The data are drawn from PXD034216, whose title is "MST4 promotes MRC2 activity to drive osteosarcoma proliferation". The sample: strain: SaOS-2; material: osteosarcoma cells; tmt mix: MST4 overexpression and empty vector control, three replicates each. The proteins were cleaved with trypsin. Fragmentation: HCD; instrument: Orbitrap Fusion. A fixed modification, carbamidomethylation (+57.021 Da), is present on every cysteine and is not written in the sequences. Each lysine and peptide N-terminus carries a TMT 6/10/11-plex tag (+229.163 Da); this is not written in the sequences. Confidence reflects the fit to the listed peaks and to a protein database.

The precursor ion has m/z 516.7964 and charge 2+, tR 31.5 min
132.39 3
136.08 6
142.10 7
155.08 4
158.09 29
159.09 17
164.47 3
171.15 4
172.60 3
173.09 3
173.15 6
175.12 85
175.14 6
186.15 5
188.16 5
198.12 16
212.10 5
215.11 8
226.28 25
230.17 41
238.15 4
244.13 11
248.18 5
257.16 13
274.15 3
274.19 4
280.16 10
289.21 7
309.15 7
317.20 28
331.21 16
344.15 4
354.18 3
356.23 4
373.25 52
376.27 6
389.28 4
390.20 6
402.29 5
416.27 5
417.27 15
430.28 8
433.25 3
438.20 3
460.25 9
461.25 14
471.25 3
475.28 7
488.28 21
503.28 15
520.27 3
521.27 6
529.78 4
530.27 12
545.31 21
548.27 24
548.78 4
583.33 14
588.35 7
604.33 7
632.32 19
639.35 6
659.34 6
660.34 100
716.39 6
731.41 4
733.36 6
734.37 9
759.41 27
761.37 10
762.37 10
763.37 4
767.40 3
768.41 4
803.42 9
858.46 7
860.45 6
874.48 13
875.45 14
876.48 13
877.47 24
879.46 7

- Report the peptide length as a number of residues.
  It contains 7 residues.

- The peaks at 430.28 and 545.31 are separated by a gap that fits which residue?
  The residue matching the gap of 115.03 is aspartate (D), residue mass 115.03.

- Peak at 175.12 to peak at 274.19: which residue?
  Delta = 99.07; match: valine (V) (residue mass 99.07).

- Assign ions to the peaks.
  {"y(1) +R": 175.12, "y(2) +V": 274.19, "y(3) +V": 373.25, "y(4) +D": 488.28, "y(6) +ID": 716.39, "b(1) +S": 317.20, "b(2) +I": 430.28, "b(3) +D": 545.31, "b(4) +D": 660.34, "b(5) +V": 759.41, "b(6) +V": 858.46, "y(1)-NH3": 158.09, "y(2)-NH3": 257.16, "y(3)-NH3": 356.23, "y(4)-NH3": 471.25, "a(1)": 289.21, "a(2)": 402.29, "a(5)": 731.41, "int. IDD": 344.15, "whole tag": 230.17}

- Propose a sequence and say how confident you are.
  SIDDVVR (confident)

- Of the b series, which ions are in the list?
  b1, b2, b3, b4, b5 and b6.

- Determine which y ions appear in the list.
  y1, y2, y3, y4 and y6.